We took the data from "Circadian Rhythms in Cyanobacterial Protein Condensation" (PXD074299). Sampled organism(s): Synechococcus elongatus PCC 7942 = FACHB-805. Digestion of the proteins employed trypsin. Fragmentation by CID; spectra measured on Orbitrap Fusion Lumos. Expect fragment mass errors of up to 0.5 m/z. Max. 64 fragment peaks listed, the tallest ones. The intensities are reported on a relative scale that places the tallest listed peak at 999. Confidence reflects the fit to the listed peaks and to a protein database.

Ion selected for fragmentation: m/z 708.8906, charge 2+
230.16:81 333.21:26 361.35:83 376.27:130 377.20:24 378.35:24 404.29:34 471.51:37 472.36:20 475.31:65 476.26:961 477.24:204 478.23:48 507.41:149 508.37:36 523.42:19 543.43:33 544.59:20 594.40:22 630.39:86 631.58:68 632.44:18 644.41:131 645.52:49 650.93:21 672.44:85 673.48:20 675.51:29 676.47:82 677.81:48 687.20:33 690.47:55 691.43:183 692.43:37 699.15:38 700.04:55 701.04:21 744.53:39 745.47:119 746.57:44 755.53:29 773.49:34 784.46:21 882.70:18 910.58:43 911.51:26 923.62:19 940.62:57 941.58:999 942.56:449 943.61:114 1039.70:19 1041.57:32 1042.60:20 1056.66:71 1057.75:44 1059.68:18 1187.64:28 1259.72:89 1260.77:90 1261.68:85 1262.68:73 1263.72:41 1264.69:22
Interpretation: [TMT6plex]-MDPVTHMK[TMT6plex] (prob. 99%)
Modified residues: a TMT 6/10/11-plex tag on the N-terminus and a TMT 6/10/11-plex tag on K8
Calculated monoisotopic mass: 1415.7671 Da
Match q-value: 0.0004
Observed mass: 1415.767 Da
Fragment matches: y1 at 376.27; y2 at 507.41; y3 at 644.41; y4 at 745.47; y6 at 941.58; y6++ at 471.51; y7 at 1056.66; b1 at 361.35; b2 at 476.26; b4 at 672.44; b5 at 773.49; b6 at 910.58; b7 at 1041.57; y6-H2O at 923.62; b5-H2O at 755.53; a1 at 333.21; precursor-H2O++ at 700.04; y1 iso1 at 377.20; b2 iso1 at 477.24; y2 iso1 at 508.37; y3 iso1 at 645.52; b4 iso1 at 673.48; y4 iso1 at 746.57; b6 iso1 at 911.51; y6 iso1 at 942.56; b7 iso1 at 1042.60; y7 iso1 at 1057.75